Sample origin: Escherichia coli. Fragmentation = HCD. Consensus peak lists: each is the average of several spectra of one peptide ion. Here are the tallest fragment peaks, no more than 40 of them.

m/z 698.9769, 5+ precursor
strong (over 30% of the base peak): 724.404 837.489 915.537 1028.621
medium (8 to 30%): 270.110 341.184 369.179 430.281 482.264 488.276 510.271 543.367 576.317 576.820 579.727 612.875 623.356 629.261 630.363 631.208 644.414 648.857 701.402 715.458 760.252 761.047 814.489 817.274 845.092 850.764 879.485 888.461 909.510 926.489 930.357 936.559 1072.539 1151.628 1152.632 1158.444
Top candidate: RLELRGEANGVTVYDDFAHHPTAILATLAALR
How sure: 90%
Chemical formula: C155H248N46O46 | Intensity explained: 19% | Bond coverage: 10 of 31 | Source protein: UDP-N-acetylmuramate--L-alanyl-gamma-D-glutamyl-meso-2,6-diaminoheptandioate ligase (mpl, P37773) | Location: 314-345 | Protein's organism: Escherichia coli
What each peak is: y4 at 430.281, y6 at 644.414, y7 at 715.458, b24+++ at 888.461, b19++ at 1072.539, y17++ at 909.510, b23+++ at 850.764, y5 at 543.367, b20+++ at 761.047, b12++ at 648.857